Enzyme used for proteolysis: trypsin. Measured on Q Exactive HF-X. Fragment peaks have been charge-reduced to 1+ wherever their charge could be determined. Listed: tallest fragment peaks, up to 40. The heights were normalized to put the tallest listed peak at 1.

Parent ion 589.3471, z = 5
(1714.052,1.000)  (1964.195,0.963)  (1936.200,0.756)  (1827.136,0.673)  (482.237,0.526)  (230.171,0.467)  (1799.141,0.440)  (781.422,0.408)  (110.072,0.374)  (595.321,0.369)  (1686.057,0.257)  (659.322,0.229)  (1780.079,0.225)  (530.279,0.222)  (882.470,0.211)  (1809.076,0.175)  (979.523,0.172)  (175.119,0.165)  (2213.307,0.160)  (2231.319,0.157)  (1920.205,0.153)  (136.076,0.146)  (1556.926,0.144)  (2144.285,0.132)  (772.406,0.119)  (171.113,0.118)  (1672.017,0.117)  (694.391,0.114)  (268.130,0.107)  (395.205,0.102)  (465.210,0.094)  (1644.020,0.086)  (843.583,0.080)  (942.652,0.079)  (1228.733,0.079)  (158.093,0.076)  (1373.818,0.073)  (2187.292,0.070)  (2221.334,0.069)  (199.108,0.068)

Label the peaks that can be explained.
110.072 is imm(H) | 136.076 is imm(Y) | 158.093 is y_1-NH3 | 171.113 is internal PT-CO | 175.119 is y_1 | 199.108 is internal PT | 230.171 is whole tag | 395.205 is y_3 | 465.210 is y_4-NH3 | 482.237 is y_4 | 530.279 is b_3 | 595.321 is y_5 | 659.322 is b_4 | 694.391 is y_6 | 772.406 is b_5 | 781.422 is y_7 | 843.583 is internal K[TMT6plex]QK[TMT6plex] | 882.470 is y_8 | 942.652 is internal VK[TMT6plex]QK[TMT6plex] | 979.523 is y_9 | 1228.733 is b_7 | 1686.057 is a_9 | 1714.052 is b_9 | 1799.141 is a_10 | 1827.136 is b_10 | 1936.200 is a_11 | 1964.195 is b_11 | 2144.285 is b_13-H2O | 2231.319 is b_14-H2O

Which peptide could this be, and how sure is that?
[TMT6plex]-NADELVK[TMT6plex]QK[TMT6plex]IHPTSVISGYR
Confidence: 0.99

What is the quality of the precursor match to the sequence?
The expected m/z is 589.3464, making the error +1.1 ppm.

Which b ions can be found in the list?
b3, b4, b5, b7, b9, b10 and b11.

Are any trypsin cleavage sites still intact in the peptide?
Uncut after K7 and K9; total 2.